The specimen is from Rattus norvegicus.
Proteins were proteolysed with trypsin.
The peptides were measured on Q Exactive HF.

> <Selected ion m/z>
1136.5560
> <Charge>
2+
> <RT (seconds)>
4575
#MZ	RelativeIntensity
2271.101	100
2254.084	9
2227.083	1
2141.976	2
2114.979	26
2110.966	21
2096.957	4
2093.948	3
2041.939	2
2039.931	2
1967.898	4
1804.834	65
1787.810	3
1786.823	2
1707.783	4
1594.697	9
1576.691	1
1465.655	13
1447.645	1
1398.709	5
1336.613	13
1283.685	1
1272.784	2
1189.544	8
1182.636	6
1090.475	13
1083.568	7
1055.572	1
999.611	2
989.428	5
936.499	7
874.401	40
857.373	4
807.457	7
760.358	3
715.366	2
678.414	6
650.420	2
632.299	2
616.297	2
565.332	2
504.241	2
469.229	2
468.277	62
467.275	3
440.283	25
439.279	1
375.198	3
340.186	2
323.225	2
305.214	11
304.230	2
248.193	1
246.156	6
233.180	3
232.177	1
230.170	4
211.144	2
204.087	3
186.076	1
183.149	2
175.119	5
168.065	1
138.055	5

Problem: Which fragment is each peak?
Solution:
mz,ion
175.119,y1 +R
246.156,y2 +A
375.198,y3 +E
504.241,y4 +E
632.299,y5 +Q
760.358,y6 +Q
874.401,y7 +N
989.428,y8 +D
1090.475,y9 +T
1189.544,y10 +V
1336.613,y11 +F
1465.655,y12 +E
1594.697,y13 +E
1707.783,y14 +L
1804.834,y15 +P
468.277,b1 +[TMTpro]-Y
565.332,b2 +P
678.414,b3 +L
807.457,b4 +E
936.499,b5 +E
1083.568,b6 +F
1182.636,b7 +V
1283.685,b8 +T
1398.709,b9 +D
857.373,y7-NH3
1447.645,y12-H2O
1576.691,y13-H2O
1786.823,y15-H2O
1787.810,y15-NH3
440.283,a1
650.420,a3
1055.572,a6
183.149,internal PL-CO
211.144,internal PL
340.186,internal PLE
469.229,internal PLEE
616.297,internal PLEEF
715.366,internal PLEEFV
305.214,tag ion

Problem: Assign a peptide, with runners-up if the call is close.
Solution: {"[TMTpro]-YPLEEFVTDNQQEEAR": "99%"}

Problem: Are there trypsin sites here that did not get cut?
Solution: Zero.

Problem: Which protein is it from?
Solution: 4-aminobutyrate aminotransferase, mitochondrial (Abat, P50554), residues 253 to 268.

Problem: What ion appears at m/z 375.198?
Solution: m/z: 375.198 | Ion: y3 | Description: the last 3 residues (EAR), charge 1+